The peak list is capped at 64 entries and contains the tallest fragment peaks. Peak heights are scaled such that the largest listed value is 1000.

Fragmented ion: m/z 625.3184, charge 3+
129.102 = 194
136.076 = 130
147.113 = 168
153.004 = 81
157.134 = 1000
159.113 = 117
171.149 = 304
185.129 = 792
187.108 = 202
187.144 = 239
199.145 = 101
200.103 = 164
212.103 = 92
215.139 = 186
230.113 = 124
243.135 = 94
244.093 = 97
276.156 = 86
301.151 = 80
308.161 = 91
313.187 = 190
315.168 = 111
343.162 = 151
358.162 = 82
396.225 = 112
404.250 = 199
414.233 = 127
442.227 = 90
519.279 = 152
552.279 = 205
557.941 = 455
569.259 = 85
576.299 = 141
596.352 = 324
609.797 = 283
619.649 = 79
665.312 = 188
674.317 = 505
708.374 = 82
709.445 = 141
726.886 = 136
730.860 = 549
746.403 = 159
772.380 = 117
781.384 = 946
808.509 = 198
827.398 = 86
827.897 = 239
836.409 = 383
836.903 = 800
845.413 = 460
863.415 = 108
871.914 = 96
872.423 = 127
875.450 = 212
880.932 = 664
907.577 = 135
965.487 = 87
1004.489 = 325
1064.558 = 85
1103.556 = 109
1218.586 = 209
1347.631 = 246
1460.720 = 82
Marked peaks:
y1-H2O: 129.102
y1: 147.113
a2: 157.134
b2: 185.129
int TL-CO: 187.144
int AQ: 200.103
int QT-H2O: 212.103
int TL: 215.139
int QT: 230.113
int LE: 243.135
int EN: 244.093
y2: 276.156
int AQT: 301.151
b3: 313.187
int NLD: 343.162
int LED: 358.162
b4-H2O: 396.225
y3: 404.250
b4: 414.233
y4: 519.279
y9²⁺: 552.279
y10²⁺: 609.797
p-NH3³⁺: 619.649
y11-H2O²⁺: 665.312
y11²⁺: 674.317
y12²⁺: 730.860
y6: 746.403
y13-H2O²⁺: 772.380
y13²⁺: 781.384
y14-H2O²⁺: 836.409
y14-NH3²⁺: 836.903
y14²⁺: 845.413
y15-NH3²⁺: 872.423
y7: 875.450
y15²⁺: 880.932
y8: 1004.489
y9: 1103.556
y10: 1218.586
y11: 1347.631
y12: 1460.720
What it could be:
1. LAQTLEDVEENLDKEK	near certain, 99%
Molecular formula: C79H132N20O32 | Calculated mass: 1872.9317 Da | Explained intensity: 75% | Bond coverage: 14 of 15 | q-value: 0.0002 | Protein: Myo-2 (WBGene00116910, A0A2A6D0B2) | Location: 1812-1827 | Protein's organism: Pristionchus pacificus | Observed mass: 1872.933 Da

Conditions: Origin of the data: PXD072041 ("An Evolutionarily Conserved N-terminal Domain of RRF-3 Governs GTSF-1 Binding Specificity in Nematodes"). Species in the dataset: Caenorhabditis briggsae and Pristionchus pacificus. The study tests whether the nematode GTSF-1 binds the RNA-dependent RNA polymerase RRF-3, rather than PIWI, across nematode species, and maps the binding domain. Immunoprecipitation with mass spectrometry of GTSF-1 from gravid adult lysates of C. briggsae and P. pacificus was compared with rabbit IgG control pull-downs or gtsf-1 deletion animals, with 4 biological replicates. Conditions of this sample: material: whole animals (gravid adults); genotype: wild type; treatment: IgG control (rabbit IgG); time: adult; extract: immunoprecipitation. The enzyme used for digestion was trypsin. Acquisition: HCD on Q Exactive Plus.